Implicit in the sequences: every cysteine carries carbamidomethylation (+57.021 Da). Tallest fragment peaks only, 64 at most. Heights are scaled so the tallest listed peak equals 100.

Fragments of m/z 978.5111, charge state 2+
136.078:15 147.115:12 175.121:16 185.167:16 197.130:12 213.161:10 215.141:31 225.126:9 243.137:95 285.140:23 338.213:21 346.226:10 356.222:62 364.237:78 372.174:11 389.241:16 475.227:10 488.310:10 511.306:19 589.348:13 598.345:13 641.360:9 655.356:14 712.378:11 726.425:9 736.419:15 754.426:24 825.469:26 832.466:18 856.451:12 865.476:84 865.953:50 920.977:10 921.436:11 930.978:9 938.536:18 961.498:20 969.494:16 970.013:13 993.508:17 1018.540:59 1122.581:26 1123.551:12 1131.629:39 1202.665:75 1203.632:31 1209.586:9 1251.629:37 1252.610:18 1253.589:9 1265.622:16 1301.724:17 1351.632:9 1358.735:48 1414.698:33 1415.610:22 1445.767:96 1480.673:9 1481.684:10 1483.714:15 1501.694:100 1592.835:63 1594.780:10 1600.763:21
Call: ELLVSYEEEQFTVLEK (98%)
PTMs: none
Calculated mass: 1954.9775 Da
Bond coverage: 12 of 15
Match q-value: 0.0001
Taxon: Homo sapiens
Order not fixed by the main ion series: E1-L2, E9-Q10, L14-E15
Matched peaks:
Imm-Y: 136.078
y1: 147.115
a2: 215.141
b2-H2O: 225.126
b2: 243.137
b3-H2O: 338.213
b3: 356.222
y3: 389.241
y4: 488.310
y5: 589.348
y6: 736.419
precursor-H2O++: 969.494
y8: 993.508
y9: 1122.581
y10: 1251.629
y11: 1414.698
y12-H2O: 1483.714
y12: 1501.694
y13: 1600.763
Likely also present: LIHFSGVALGEACTIVLR (2+), giving y1 175.121, b3 364.237, b4 511.306, b6 655.356, b7 754.426, b8 825.469, y9 1018.540, y10 1131.629, y11 1202.665, y12 1301.724

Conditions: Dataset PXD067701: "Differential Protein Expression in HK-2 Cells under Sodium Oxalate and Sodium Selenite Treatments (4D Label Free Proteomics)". The sample derives from Homo sapiens. The sample: strain: HK-2; material: cells; treatment: sodium oxalate. The proteins had been digested by trypsin. Instrument = Q Exactive; fragmentation = HCD.